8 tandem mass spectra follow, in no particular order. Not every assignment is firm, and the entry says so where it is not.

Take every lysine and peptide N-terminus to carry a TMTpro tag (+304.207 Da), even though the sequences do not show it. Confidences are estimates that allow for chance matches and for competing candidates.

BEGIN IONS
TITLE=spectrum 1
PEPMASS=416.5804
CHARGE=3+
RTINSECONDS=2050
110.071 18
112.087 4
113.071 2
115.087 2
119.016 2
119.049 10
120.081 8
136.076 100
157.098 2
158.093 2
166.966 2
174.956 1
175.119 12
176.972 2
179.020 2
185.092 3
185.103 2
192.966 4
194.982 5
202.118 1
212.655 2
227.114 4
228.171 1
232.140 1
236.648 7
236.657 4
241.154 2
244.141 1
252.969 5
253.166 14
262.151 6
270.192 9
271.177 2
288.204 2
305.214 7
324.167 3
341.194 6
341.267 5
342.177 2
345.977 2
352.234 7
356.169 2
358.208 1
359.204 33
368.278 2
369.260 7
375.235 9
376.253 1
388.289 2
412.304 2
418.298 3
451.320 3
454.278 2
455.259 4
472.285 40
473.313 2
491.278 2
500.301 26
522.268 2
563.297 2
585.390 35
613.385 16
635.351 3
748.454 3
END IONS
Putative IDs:
1. AEATVIPSR (medium, 80%)
2. other (very low, 20%)
Matched peaks:
y4 472.285
y3 359.204
y1 175.119
intact tag 305.214
y4++ 236.648
y3-H2O 341.194
y2 262.151
y4-NH3 455.259
immonium R-NH3 112.087
y4-H2O 454.278
y3-NH3 342.177
y1-NH3 158.093
y2-H2O 244.141
b1 376.253

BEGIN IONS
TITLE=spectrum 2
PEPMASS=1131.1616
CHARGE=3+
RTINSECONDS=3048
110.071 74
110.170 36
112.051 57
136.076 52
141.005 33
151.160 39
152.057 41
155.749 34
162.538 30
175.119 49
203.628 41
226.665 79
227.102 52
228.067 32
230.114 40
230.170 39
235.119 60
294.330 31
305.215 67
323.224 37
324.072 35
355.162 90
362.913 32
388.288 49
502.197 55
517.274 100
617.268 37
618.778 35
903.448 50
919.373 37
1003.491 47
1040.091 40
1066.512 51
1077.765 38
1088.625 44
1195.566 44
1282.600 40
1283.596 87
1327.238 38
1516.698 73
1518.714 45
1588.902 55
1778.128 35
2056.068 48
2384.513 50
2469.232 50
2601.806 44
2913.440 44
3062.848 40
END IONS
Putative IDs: no confident match

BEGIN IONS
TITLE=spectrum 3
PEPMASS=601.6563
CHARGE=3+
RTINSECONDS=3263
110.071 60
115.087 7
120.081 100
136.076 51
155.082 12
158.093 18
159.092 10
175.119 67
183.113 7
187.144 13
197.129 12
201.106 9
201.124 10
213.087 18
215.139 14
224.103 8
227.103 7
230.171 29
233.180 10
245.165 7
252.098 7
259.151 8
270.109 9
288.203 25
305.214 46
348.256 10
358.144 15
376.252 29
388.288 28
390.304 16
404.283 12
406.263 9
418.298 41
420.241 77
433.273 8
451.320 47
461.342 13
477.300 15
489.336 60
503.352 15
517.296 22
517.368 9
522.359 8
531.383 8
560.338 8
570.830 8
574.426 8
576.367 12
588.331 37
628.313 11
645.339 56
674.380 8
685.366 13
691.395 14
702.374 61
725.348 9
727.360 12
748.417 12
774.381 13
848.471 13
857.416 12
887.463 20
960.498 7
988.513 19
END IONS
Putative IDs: unassigned

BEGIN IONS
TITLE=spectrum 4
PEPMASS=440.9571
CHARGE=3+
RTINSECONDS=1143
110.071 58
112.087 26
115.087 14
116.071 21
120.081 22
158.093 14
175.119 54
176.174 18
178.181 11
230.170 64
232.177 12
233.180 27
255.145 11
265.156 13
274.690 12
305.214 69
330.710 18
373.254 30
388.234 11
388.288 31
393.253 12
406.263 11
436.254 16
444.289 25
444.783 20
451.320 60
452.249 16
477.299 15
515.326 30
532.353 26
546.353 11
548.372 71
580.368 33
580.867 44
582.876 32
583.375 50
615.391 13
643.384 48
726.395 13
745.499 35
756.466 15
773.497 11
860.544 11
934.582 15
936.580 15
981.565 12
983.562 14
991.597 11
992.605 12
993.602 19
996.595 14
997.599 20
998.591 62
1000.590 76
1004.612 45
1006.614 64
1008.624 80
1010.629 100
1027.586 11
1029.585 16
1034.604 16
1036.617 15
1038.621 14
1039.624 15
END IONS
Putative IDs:
1. ARAVAPK (very low, 25%)
2. other (medium, 75%)
Matched peaks:
y2 548.372
intact tag 305.214
y1 451.320
a5 745.499
b2-NH3 515.326
immonium R-NH3 112.087
b2 532.353
b5-NH3 756.466
y2++ 274.690
b5 773.497

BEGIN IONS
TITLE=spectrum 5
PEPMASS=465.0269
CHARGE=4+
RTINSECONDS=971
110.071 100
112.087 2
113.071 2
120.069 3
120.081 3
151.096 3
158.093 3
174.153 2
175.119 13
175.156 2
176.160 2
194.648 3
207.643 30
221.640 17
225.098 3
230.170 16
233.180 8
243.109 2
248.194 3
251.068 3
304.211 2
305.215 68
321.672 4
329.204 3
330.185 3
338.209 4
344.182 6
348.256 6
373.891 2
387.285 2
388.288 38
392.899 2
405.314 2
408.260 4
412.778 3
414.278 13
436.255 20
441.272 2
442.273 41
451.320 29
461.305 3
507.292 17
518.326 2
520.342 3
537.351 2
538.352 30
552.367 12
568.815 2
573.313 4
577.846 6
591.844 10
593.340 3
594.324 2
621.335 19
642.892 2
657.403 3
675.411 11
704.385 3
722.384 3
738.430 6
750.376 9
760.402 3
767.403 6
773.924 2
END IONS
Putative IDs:
1. HMNKGETK (fairly high, 90%)
2. MANEKHSK (very low, 5%)
Different peptides fit this precursor.
Matched peaks (first sequence):
immonium H 110.071
intact tag 305.215
b1 442.273
y1 451.320
b1++ 221.640
a1 414.278
y2 552.367
b3++ 344.182
y4 738.430
b2 573.313
b5+++ 392.899
b4+++ 373.891
y6++ 642.892

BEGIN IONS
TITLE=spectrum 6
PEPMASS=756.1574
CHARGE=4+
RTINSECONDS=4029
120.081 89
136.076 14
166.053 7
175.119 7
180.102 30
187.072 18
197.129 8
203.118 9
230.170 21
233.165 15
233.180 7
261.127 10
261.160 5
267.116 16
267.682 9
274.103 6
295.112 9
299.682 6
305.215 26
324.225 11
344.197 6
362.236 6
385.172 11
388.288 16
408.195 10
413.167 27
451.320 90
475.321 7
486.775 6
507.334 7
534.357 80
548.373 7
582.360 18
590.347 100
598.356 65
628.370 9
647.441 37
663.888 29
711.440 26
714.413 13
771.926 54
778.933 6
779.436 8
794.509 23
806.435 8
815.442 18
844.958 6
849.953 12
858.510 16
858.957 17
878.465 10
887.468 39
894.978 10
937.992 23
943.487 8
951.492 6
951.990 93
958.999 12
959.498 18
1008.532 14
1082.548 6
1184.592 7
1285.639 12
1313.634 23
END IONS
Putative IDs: no peptide assigned

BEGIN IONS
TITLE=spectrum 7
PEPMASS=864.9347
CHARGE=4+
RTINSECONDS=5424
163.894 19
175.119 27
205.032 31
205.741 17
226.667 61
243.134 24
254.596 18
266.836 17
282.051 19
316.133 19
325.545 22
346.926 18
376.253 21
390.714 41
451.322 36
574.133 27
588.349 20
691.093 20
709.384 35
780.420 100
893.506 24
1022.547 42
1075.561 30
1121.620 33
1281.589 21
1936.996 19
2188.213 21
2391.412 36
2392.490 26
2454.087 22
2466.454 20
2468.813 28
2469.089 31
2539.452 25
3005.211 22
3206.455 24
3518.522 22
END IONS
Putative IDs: no peptide assigned

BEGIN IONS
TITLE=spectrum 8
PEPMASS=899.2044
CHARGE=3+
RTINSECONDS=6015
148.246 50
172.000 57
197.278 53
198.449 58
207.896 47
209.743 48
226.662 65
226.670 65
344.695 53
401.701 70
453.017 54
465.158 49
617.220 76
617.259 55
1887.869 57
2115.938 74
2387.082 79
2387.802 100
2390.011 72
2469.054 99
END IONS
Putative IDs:
1. DHTSGSKLTQLKIAQR (low, 60%)
2. other (low, 40%)
Matched peaks:
b5++ 401.701

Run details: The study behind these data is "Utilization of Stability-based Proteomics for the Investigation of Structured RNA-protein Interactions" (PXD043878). Derived from Homo sapiens. LNCaP nuclear lysates treated with RNA ligands; SPROX, TPP or triple helix pulldown; iFASP digestion, TMT 16-plex labelling, offline C18 cleanup; LC-MS/MS on Orbitrap Exploris 480. The sample: strain: LNCaP; material: nuclear lysate. Cleaved with trypsin. The measurements used Orbitrap Exploris 480 as the mass spectrometer and HCD for fragmentation.